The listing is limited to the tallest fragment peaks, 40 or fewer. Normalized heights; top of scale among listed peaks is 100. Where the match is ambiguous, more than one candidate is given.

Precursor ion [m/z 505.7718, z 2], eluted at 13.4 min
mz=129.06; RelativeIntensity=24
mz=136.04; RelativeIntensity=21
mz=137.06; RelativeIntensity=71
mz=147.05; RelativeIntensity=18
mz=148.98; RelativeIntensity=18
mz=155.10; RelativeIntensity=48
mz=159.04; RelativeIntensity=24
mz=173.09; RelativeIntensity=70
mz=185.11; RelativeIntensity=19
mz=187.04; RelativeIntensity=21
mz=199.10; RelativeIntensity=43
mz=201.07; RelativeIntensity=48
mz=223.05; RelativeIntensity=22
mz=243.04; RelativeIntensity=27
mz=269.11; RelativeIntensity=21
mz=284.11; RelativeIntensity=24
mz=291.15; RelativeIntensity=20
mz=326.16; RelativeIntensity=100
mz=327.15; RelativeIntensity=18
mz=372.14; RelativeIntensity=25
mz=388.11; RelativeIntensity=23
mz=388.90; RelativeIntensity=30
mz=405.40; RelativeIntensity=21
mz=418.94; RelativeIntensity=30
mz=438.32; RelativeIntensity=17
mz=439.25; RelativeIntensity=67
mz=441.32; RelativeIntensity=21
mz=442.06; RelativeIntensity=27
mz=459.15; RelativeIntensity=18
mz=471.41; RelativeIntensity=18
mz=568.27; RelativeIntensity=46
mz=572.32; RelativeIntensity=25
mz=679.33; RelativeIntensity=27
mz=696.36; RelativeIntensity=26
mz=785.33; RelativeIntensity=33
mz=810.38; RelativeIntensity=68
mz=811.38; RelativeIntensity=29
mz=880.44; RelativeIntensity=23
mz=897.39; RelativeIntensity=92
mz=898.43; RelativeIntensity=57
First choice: LSNQEIGNK[Label:13C(6)15N(2)]
Confidence in the match: 99%
Also possible: n/a
Monoisotopic mass: 1009.5284 Da
Share of listed intensity explained: 59%
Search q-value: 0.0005
Source protein: Polyamine N-acetyltransferase 1 (PAA1, Q12447)
Position in protein: 131-139
Measured neutral mass: 1009.529 Da
Order not shown by the fragments: none
Marked peaks: 155.10 = y1 | 269.11 = y2 | 326.16 = y3 | 439.25 = y4 | 568.27 = y5 | 696.36 = y6 | 810.38 = y7 | 897.39 = y8 | 201.07 = b2 | 572.32 = b5 | 137.06 = y1-H2O | 679.33 = y6-NH3 | 880.44 = y8-NH3 | 173.09 = a2 | 811.38 = y7 M+1 | 898.43 = y8 M+1

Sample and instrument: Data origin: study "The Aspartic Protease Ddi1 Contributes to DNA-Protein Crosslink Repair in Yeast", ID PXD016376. Sample from Saccharomyces cerevisiae. Enzymatic digestion was performed using trypsin. Tandem mass spectra were obtained on Orbitrap Fusion by means of HCD fragmentation. Fragment tolerance: 0.5 m/z.